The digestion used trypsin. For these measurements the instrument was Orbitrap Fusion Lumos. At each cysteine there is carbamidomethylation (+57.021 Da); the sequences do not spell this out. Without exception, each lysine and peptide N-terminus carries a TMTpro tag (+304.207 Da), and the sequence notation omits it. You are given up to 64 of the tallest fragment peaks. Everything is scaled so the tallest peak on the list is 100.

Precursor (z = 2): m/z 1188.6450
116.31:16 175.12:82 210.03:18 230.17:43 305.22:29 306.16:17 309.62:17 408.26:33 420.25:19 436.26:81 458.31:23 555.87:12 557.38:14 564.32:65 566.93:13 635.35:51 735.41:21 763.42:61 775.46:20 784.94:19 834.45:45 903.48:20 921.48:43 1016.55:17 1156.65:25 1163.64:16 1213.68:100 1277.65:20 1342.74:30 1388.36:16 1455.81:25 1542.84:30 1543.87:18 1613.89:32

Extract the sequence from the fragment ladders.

Precursor record: m/z 1188.6450 | charge 2+ | neutral mass 2375.275 Da.

y ions in order from the C-terminus, measured from water plus a proton (19.018):
y1 175.12: +156.10 = R
y(n) 458.31: +283.19 = a gap (residues unknown)
y(n) 557.38: +99.07 = V
y(n) 775.46: +218.08 = maybe A + M(+15.99), or M + S; order not shown
y(n) 1156.65: +381.19 = a gap (residues unknown)
y(n) 1213.68: +57.03 = G
y(n) 1342.74: +129.06 = E
y(n) 1455.81: +113.07 = L/I
y(n) 1542.84: +87.03 = S
y(n) 1613.89: +71.05 = A
What is left from the last y ion to MH+: 762.39 = a gap (residues unknown)

b ladder (N-terminus first), start = proton (1.007):
b1 436.26: +435.25 = M with the terminal +304.21
b2 564.32: +128.06 = Q
b3 635.35: +71.03 = A
b4 763.42: +128.07 = Q
b5 834.45: +71.03 = A
b6 921.48: +87.03 = S
b(n) 1277.65: +356.17 = a gap (residues unknown)

Given the precursor mass, the b ion at 1277.65 and the y ion at 1156.65 break bonds that are 57.01 apart: G
Given the precursor mass, the b ion at 1277.65 and the y ion at 775.46 break bonds that are 324.18 apart: a gap (residues unknown)

The steps fix MQAQASLEGG{324.18}{218.08}V{283.19}R, where a mass stands for residues that they leave open. I and L are not distinguished.

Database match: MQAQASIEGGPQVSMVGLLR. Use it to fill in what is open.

Gap 324.18 -> PQV (324.180)
Gap 218.08 -> SM (218.073)
Gap 283.19 -> GLL (283.190)
The peptide's calculated mass is 2375.263 Da.

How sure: very high
Fragment annotation: 175.12 (y1) | 305.22 (intact tag) | 408.26 (a1) | 436.26 (b1) | 458.31 (y4) | 557.38 (y5) | 564.32 (b2) | 635.35 (b3) | 735.41 (a4) | 763.42 (b4) | 775.46 (y7) | 834.45 (b5) | 903.48 (b6-H2O) | 921.48 (b6) | 1016.55 (b7-H2O) | 1156.65 (y11) | 1213.68 (y12) | 1277.65 (b10) | 1342.74 (y13) | 1455.81 (y14) | 1542.84 (y15) | 1613.89 (y16)